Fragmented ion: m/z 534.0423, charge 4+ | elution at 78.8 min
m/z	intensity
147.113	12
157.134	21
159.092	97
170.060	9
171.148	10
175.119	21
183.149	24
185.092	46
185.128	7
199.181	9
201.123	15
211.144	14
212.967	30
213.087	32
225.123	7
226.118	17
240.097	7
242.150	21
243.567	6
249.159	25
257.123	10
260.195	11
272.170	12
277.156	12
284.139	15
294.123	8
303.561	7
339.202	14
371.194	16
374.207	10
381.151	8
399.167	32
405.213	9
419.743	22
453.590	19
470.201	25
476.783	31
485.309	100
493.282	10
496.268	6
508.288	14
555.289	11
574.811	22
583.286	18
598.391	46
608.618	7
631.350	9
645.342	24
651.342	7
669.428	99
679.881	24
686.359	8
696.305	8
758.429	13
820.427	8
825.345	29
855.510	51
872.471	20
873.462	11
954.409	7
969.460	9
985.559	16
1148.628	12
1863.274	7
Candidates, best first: {"LYQQLEPLYLNLHAYVR": "99%"}
Mods: none
Chemical formula: C101H153N25O26
Calculated mass: 2132.1419 Da
Error: -0.8 ppm
Share of listed intensity explained: 19%
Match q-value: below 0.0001
Protein: Angiotensin-converting enzyme (ACE, P12820)
Position in protein: 243-259
Species: Bos taurus
Fragment matches: 249.16 is a2, 679.88 is y11²⁺, 645.34 is y5, 574.81 is y9²⁺, 175.12 is y1, 872.47 is y7, 453.59 is y11³⁺, 985.56 is y8, 508.29 is y4, 758.43 is y6, 1148.63 is y9, 277.16 is b2, 493.28 is y8²⁺, 631.35 is y10²⁺, 405.21 is b3

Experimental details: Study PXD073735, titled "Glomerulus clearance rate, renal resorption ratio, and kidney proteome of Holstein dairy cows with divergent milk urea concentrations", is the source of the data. Biological source: Bos taurus. The study asks why Holstein dairy cows with high milk urea concentrations have lower renal clearance of urea, uric acid and creatinine. It compares renal clearance and the kidney cortex and medulla proteome of 9 high-milk-urea cows with 9 low-milk-urea cows kept on the same diet. Sample details: strain: German Holstein; material: kidney cortex and medulla; medium: total mixed ration, 15% crude protein. Proteolysis was carried out with trypsin. Instrument for these spectra: Q Exactive HF.